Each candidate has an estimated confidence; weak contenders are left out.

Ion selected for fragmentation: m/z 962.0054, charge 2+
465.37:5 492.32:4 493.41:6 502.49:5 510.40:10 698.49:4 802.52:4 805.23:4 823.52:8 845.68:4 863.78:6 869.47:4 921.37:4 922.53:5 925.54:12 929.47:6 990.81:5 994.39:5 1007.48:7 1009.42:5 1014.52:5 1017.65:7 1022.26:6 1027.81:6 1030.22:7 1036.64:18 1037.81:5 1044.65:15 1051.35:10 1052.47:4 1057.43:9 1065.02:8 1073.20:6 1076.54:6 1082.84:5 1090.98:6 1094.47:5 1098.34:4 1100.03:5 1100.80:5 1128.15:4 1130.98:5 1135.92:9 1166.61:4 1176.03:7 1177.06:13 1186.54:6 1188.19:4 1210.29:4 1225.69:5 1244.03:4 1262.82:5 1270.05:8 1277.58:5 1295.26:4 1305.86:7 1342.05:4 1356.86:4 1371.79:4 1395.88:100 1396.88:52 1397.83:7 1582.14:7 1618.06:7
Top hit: QNVSVPYVNVTGYVDLR (prob. 0.90)
Mods: none | Formula: C86H135N23O27 | Error: +3.4 ppm | Bond coverage: 6 of 16 | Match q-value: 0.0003 | Source protein: Translation initiation factor 2 subunit alpha (eif2a, A0A558G7Y3) | Species: Haloferax volcanii | Observed mass: 1921.996 Da
Interpreted peaks: 1395.88 y12, 1396.88 y12 M+1, 1036.64 y9, 510.40 b5-H2O, 1135.92 y10, 823.52 y7, 922.53 y8, 1037.81 y9 M+1, 502.49 y4, 698.49 y12^2

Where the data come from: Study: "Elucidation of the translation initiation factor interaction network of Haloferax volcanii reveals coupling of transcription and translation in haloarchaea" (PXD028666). The analysed material came from Haloferax volcanii. Sample details: material: cytoplasmic extract, nickel affinity eluate; extract: His6-tag co-affinity isolation, tryptic digest. Digestion protease: trypsin. Instrument used: LTQ Orbitrap Velos. Fragmentation used: CID. Expect fragment mass errors of up to 0.5 m/z.